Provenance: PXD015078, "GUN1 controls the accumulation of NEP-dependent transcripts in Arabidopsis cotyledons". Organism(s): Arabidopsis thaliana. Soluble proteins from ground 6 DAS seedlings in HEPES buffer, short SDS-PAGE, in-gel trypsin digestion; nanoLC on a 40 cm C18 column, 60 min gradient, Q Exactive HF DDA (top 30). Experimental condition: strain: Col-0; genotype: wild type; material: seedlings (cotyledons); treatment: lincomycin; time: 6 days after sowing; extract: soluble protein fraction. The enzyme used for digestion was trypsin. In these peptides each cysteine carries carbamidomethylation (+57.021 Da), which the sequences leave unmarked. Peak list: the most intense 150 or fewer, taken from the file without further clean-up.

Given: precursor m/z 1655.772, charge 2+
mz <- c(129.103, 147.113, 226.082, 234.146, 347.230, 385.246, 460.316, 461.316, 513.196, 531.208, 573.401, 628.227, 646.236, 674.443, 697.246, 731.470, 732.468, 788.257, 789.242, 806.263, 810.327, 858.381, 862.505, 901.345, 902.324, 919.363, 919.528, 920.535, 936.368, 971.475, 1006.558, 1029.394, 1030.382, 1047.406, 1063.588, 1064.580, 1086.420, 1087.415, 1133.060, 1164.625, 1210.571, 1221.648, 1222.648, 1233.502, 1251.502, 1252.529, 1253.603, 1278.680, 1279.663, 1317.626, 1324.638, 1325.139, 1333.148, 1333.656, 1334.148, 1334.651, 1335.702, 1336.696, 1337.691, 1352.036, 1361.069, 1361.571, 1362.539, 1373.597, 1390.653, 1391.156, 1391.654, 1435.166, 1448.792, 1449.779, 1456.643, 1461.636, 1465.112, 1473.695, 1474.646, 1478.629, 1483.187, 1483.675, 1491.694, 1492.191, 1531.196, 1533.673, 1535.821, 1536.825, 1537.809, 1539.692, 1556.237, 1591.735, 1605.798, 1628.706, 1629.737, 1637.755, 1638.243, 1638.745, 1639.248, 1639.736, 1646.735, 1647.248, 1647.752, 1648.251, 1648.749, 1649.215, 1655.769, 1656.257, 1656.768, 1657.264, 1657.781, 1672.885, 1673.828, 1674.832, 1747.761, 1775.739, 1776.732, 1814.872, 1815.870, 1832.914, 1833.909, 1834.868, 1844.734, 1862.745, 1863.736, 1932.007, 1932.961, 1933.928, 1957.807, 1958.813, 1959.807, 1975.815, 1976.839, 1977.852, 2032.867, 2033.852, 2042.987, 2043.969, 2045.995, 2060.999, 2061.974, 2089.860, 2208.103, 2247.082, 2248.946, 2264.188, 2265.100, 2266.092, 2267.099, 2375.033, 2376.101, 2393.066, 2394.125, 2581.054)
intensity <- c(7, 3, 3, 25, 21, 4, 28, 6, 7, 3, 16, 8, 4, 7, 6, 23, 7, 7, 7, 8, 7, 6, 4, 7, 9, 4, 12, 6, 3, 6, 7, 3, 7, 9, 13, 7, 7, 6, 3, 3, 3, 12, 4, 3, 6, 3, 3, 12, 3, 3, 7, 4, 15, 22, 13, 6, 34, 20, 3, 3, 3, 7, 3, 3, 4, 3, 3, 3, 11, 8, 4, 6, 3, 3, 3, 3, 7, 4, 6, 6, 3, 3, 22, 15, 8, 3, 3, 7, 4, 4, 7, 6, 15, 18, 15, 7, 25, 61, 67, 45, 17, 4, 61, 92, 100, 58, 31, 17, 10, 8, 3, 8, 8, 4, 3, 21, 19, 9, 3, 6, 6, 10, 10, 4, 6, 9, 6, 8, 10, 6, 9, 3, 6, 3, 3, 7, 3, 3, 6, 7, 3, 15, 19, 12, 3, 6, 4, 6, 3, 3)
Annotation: y1 147.11 | y2 234.15 | y3 347.23 | y4 460.32 | y5 573.40 | y6 674.44 | y7 731.47 | y8 862.51 | y9 919.53 | y10 1006.56 | y11 1063.59 | y12 1164.63 | y13 1221.65 | y14 1278.68 | y15 1335.70 | y16 1448.79 | y17 1535.82 | y18 1672.89 | y19 1832.91 | y20 1932.01 | y26++ 1333.15 | y27++ 1390.65 | b5 531.21 | b6 646.24 | b7 806.26 | b8 919.36 | b9 1047.41 | b11 1251.50 | b13 1478.63 | b15 1775.74 | b16 1862.75 | b17 1975.82 | b18 2032.87 | b19 2089.86 | y1-H2O 129.10 | y19-H2O 1814.87 | y21-NH3 2042.99 | y23-NH3 2247.08 | y26-NH3++ 1324.64 | b5-H2O 513.20 | b6-H2O 628.23 | b7-H2O 788.26 | b7-NH3 789.24 | b8-H2O 901.35 | b8-NH3 902.32 | b9-H2O 1029.39 | b9-NH3 1030.38 | b10-H2O 1086.42 | b11-H2O 1233.50 | b12-H2O 1361.57 | b12-NH3 1362.54 | b16-H2O 1844.73 | b17-H2O 1957.81 | b17-NH3 1958.81 | b27-NH3++ 1361.07 | precursor-H2O++ 1646.74 | precursor-NH3++ 1647.25 | precursor++ 1655.77 | int GTLL 385.25 | y4 iso1 461.32 | y7 iso1 732.47 | y9 iso1 920.54 | b10-H2O iso1 1087.42 | y13 iso1 1222.65 | y26-NH3++ iso1 1325.14 | y26++ iso1 1333.66 | y26++ iso2 1334.15 | y26++ iso3 1334.65 | y15 iso1 1336.70 | y15 iso2 1337.69 | y27++ iso1 1391.16 | y27++ iso2 1391.65 | y17 iso1 1536.83 | precursor-NH3++ iso1 1647.75 | precursor-NH3++ iso2 1648.25 | precursor-NH3++ iso3 1648.75 | precursor++ iso1 1656.26 | precursor++ iso2 1656.77 | precursor++ iso3 1657.26 | b15 iso1 1776.73 | y19-H2O iso1 1815.87 | y19 iso1 1833.91 | b16 iso1 1863.74 | b17-NH3 iso1 1959.81
Likeliest peptide: EAENSDCLQGFQVCHSLGGGTGSGMGTLLISK, firm
Chemical formula: C136H220N40O50S3 | Share of listed intensity explained: 75% | Bond coverage: 26 of 31 | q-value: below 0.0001